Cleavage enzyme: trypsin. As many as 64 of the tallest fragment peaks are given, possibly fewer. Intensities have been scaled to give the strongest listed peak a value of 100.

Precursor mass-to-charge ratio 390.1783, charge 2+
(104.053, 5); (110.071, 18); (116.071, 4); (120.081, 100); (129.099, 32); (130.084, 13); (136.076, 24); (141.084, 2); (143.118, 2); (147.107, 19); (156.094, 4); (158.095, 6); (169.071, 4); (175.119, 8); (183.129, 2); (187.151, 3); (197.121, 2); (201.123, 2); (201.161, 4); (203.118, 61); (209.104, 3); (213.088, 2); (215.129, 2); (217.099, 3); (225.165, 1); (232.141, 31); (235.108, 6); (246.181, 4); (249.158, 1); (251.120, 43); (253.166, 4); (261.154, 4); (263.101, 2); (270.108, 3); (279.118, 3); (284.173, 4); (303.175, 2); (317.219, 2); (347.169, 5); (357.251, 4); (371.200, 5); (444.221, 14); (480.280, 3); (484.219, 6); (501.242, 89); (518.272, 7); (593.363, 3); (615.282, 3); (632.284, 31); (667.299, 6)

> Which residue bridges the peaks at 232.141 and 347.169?
Observed 115.028, residue mass 115.027, matched to aspartate (D).

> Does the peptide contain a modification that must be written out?
Negative.

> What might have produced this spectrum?
FMGPDGR
Confidence: firm

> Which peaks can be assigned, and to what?
y1 +R at 175.12, y2 +G at 232.14, y3 +D at 347.17, y4 +P at 444.22, y5 +G at 501.24, y6 +M at 632.28, b2 +FM at 279.12, y1-NH3 at 158.10, y5-NH3 at 484.22, internal PD at 213.09, internal GPD at 270.11, Imm-M at 104.05, Imm-F at 120.08